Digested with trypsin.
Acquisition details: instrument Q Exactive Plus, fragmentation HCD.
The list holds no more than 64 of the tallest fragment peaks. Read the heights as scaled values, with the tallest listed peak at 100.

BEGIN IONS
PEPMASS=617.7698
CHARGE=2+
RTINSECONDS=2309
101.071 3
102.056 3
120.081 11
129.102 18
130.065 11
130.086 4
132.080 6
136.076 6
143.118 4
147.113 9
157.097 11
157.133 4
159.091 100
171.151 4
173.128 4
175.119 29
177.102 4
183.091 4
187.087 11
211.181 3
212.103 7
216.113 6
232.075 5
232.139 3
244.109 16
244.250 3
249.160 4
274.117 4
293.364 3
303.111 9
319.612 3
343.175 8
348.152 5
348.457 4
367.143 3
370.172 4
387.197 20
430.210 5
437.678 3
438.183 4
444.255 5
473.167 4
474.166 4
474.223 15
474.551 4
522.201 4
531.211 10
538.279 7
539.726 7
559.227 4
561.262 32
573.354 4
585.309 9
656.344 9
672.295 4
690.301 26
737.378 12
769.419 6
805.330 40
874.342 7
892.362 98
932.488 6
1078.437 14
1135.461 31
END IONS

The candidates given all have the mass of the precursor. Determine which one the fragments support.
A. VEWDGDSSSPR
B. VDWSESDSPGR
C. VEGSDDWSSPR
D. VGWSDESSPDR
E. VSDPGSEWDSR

VGWSDESSPDR, labeled D.

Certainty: 99%
Identified fragments: 175.119 = y1 +R, 387.197 = y3 +PD, 561.262 = y5 +SS, 690.301 = y6 +E, 805.330 = y7 +D, 892.362 = y8 +S, 1078.437 = y9 +W, 539.726 = y9 2+, 1135.461 = y10 +G, 157.097 = b2 +VG, 343.175 = b3 +W, 430.210 = b4 +S, 370.172 = y3-NH3, 672.295 = y6-H2O, 874.342 = y8-H2O, 437.678 = y8-H2O 2+, 531.211 = y9-NH3 2+, 559.227 = y10-H2O 2+, 129.102 = a2, 216.113 = int(GW-CO), 244.109 = int(GW), 274.117 = int(WS), 102.056 = immonium E, 159.091 = immonium W